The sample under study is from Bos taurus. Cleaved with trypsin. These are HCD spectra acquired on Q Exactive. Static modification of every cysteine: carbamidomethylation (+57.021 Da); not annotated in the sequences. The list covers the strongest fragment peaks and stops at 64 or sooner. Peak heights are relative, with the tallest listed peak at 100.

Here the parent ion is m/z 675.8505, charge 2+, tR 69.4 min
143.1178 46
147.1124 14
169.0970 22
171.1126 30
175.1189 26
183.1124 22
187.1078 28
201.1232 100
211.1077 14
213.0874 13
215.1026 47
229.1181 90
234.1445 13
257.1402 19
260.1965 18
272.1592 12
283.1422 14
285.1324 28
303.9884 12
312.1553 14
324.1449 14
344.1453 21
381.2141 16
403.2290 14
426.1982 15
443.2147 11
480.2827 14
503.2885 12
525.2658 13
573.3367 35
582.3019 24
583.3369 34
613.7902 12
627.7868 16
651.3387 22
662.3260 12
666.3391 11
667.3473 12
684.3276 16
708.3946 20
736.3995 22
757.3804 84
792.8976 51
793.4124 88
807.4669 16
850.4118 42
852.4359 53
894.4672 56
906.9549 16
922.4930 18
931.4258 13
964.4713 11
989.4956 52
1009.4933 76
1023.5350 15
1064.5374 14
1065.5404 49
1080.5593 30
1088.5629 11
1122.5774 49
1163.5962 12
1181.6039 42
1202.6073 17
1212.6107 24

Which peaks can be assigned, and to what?
175.1189 y1 +R, 403.2290 y3 +LD, 573.3367 y5 +GI, 736.3995 y6 +Y, 793.4124 y7 +G, 894.4672 y8 +T, 1009.4933 y9 +D, 1122.5774 y10 +I, 229.1181 b2 +EV, 211.1077 b2-18, 201.1232 a2

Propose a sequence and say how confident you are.
#1 EVIDTGYGILDR, probability 99%
Probably co-isolated: AVTGTDVDIVFSK, 2+, precursor 676.36. Ions: 147.1124 y1, 171.1126 b2, 234.1445 y2, 272.1592 b3, 381.2141 y3, 480.2827 y4, 708.3946 y6, 922.4930 y8, 1023.5350 y9, 1080.5593 y10, 1181.6039 y11